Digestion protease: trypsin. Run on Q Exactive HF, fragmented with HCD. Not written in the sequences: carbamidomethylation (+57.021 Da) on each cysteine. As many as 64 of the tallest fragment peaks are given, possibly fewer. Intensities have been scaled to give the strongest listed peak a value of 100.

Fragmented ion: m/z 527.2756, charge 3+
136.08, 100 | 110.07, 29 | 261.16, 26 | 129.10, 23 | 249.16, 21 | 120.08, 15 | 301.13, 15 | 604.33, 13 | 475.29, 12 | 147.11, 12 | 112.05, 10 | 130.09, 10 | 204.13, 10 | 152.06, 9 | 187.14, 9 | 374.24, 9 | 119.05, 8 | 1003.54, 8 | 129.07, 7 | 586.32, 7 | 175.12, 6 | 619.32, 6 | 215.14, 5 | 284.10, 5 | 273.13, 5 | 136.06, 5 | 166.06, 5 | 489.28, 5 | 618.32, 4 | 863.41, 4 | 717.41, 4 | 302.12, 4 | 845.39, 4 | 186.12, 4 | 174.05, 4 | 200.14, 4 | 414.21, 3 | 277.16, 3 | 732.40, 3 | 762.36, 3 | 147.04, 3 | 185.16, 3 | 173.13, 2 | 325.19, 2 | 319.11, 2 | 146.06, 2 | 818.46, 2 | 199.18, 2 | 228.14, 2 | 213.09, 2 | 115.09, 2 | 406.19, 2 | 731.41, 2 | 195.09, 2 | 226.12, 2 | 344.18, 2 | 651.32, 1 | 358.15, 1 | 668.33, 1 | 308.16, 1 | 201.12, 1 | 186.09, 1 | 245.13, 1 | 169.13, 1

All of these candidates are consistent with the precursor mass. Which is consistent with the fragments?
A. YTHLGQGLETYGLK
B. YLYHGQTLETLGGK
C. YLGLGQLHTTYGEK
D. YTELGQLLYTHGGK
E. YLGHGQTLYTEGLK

YLYHGQTLETLGGK, labeled B. Totals of matched b and y ions: 1 for A, 12 for B, 2 for C, 3 for D and 2 for E.

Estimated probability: 99%
Ions assigned: 147.11 -> y(1) | 204.13 -> y(2) | 261.16 -> y(3) | 374.24 -> y(4) | 475.29 -> y(5) | 604.33 -> y(6) | 717.41 -> y(7) | 818.46 -> y(8) | 1003.54 -> y(10) | 277.16 -> b(2) | 762.36 -> b(6) | 863.41 -> b(7) | 129.10 -> y(1)-18 | 130.09 -> y(1)-17 | 186.12 -> y(2)-18 | 586.32 -> y(6)-18 | 845.39 -> b(7)-18 | 651.32 -> b(11)-18^2+ | 249.16 -> a(2) | 186.09 -> internal GQ | 187.14 -> internal TL-28 | 195.09 -> internal HG | 215.14 -> internal TL | 228.14 -> internal LGG | 273.13 -> internal YH-28 | 301.13 -> internal YH | 344.18 -> internal TLE | 358.15 -> internal YHG | 414.21 -> internal LYH | 110.07 -> imm(H) | 136.08 -> imm(Y)